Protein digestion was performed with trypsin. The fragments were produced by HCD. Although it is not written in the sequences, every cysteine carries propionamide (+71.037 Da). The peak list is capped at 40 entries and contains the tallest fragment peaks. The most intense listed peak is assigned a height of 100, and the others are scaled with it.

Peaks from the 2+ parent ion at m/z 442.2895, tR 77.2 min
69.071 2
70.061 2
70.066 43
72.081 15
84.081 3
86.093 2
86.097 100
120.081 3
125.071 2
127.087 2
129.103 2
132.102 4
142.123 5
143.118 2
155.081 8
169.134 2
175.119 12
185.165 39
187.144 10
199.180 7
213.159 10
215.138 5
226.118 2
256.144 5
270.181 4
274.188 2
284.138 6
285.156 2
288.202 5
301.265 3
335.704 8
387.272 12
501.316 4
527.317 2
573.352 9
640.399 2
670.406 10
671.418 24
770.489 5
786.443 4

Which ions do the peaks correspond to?
y1 +R 175.119
y2 +L 288.202
y3 +V 387.272
y4 +N 501.316
y6 +GL 671.418
y7 +V 770.489
b2 +IV 213.159
b3 +G 270.181
a2 185.165
int GLN 285.156
V immonium 72.081
L/I immonium 86.097

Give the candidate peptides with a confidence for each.
IVGLNVLR (confidence 99%)